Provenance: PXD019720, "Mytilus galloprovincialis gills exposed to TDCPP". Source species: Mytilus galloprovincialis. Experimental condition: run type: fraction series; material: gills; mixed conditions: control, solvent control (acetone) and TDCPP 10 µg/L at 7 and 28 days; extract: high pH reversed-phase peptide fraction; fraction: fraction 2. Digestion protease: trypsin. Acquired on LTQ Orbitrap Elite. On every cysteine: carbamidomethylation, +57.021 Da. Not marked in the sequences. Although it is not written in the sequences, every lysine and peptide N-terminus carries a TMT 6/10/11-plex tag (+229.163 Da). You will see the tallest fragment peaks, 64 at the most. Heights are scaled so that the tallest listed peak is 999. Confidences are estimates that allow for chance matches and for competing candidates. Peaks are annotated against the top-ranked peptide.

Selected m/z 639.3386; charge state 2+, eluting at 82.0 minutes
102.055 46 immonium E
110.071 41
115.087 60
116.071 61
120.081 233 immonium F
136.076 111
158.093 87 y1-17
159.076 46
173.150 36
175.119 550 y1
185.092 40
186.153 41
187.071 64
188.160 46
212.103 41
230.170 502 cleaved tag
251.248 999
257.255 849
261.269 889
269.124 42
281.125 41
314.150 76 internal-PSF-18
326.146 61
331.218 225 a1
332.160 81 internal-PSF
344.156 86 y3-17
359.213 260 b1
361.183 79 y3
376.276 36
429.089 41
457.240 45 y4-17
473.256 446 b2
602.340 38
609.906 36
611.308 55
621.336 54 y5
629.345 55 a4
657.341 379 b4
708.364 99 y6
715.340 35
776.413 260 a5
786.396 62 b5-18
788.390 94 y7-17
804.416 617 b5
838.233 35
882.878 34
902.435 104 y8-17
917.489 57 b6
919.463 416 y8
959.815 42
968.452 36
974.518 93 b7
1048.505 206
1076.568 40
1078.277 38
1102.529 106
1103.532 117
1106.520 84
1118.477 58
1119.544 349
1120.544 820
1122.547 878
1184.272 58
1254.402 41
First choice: ENPSFIGER
Confidence: 0.99
Other contenders: n/a
PTMs: only the fixed ones | Chemical formula: C53[13C]4H89N14[15N]O18 | Backbone bonds with an ion: 8 of 8 | Taxon: Mytilus galloprovincialis | Observed mass: 1276.663 Da | Order not shown by the fragments: none